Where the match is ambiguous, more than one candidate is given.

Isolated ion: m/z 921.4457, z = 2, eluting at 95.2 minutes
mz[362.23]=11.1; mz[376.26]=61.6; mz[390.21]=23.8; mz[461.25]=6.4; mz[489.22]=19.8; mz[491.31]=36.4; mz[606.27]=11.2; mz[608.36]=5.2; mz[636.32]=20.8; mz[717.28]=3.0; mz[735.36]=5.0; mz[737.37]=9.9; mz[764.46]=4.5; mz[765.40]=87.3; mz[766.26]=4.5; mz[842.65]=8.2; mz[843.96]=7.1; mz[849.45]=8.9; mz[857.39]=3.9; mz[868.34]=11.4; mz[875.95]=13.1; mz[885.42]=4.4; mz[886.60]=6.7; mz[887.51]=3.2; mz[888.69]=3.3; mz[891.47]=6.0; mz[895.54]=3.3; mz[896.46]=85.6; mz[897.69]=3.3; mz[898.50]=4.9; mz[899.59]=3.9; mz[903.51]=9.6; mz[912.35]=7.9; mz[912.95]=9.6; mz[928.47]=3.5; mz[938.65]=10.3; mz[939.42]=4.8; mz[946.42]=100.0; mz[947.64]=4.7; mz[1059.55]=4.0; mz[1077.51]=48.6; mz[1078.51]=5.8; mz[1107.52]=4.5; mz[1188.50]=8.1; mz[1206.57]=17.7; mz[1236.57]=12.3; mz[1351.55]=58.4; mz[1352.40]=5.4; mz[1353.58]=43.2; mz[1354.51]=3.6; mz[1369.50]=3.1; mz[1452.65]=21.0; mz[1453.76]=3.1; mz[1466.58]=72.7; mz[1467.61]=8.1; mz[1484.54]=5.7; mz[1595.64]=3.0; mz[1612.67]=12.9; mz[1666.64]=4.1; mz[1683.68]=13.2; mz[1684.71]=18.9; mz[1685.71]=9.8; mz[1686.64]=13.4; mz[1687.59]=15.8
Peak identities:
ion	m/z
a1	362.23
y1	376.26
b1	390.21
a2	461.25
b2	489.22
y2	491.31
y3	606.27
a3	608.36
b3	636.32
y4-H2O	717.28
y4	735.36
a4	737.37
b4	765.40
b4 iso1	766.26
y5	849.45
b5	896.46
prec-H2O++	912.35
y6-H2O	928.47
y6	946.42
y7-H2O	1059.55
y7	1077.51
y7 iso1	1078.51
b7	1107.52
y8-H2O	1188.50
y8	1206.57
b8	1236.57
b9	1351.55
b9 iso1	1352.40
y9	1353.58
y9 iso1	1354.51
y10	1452.65
y10 iso1	1453.76
b10	1466.58
b10 iso1	1467.61
Proposed peptide: [TMT6plex]-C[Carbamidomethyl]VFEMPNEN[Deamidated]DK[TMT6plex] (confident)
PTMs: a TMT 6/10/11-plex tag on the N-terminus, carbamidomethylation on C1, deamidation on N9 and a TMT 6/10/11-plex tag on K11 | Monoisotopic mass: 1840.8741 Da | Bonds covered: 10 of 10 | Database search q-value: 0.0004 | Stretches of unproven order: none

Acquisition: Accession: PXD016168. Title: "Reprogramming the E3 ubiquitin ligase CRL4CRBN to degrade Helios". The specimen is from Homo sapiens. Sample conditions: run type: fraction series; strain: Jurkat; material: cells; health: T-cell acute lymphoblastic leukemia cell line; time: 4 hours; tmt channels: vehicle (DMSO) x3, ALV1 1 µM, ALV2 1 µM; fraction: 5. The peptides come from proteins digested with trypsin. Setup: Orbitrap Fusion Lumos, CID. Fragments were measured at unit resolution, so match them within 0.5 m/z.